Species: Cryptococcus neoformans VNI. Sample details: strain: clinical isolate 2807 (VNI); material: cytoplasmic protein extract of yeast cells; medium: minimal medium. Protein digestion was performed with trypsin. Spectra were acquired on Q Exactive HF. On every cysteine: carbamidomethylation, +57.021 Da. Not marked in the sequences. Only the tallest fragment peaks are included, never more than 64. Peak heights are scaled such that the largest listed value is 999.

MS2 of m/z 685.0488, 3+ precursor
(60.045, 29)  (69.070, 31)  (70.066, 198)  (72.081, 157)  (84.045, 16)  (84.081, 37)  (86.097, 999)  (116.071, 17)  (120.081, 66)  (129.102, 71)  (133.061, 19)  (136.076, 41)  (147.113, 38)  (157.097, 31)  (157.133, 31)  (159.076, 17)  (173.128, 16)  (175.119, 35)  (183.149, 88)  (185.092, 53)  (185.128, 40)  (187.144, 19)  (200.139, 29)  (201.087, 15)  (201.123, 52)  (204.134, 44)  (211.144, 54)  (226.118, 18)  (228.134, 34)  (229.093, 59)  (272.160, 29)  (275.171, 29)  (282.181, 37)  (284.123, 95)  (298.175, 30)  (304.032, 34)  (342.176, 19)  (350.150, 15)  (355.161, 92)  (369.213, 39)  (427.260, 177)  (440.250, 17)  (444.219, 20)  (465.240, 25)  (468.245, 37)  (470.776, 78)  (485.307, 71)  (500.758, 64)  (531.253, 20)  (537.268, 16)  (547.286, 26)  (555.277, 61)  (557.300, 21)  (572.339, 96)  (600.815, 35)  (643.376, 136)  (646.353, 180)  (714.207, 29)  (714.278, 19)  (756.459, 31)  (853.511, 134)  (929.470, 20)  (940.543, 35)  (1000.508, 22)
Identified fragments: 147.113 (y1); 204.134 (y2); 275.171 (y3); 485.307 (y5); 572.339 (y6); 643.376 (y7); 756.459 (y8); 853.511 (y9); 427.260 (y9^2+); 940.543 (y10); 470.776 (y10^2+); 200.139 (b2); 547.286 (b5); 646.353 (b6); 929.470 (b9); 465.240 (b9^2+); 1000.508 (b10); 500.758 (b10^2+); 557.300 (b11^2+); 600.815 (b12^2+); 129.102 (y1-18); 157.097 (internal SP-28); 157.133 (internal AI-28); 159.076 (internal AS); 173.128 (internal IS-28); 183.149 (internal PI-28); 185.092 (internal SP); 185.128 (internal AI); 201.087 (internal AE); 201.123 (internal IS); 211.144 (internal PI); 272.160 (internal AIS); 282.181 (internal PIA); 284.123 (internal PAD); 298.175 (internal ISP); 355.161 (internal PADA); 369.213 (internal AISP); 468.245 (internal PADAI); 555.277 (internal PADAIS); 60.045 (imm. S); 70.066 (imm. P); 72.081 (imm. V); 84.045 (imm. E-18); 84.081 (imm. K-17); 86.097 (imm. L/I); 120.081 (imm. F)
Potential peptides:
* KAEFAVPADAISPIASPLAGK (confidence 99%)
Calculated mass: 2052.1255 Da; Intensity explained: 89%; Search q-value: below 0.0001; Protein's organism: Cryptococcus neoformans; Observed mass: 2052.125 Da; Order not fixed by the main ion series: K1-A2, E3-A5, P7-D9, P17-L18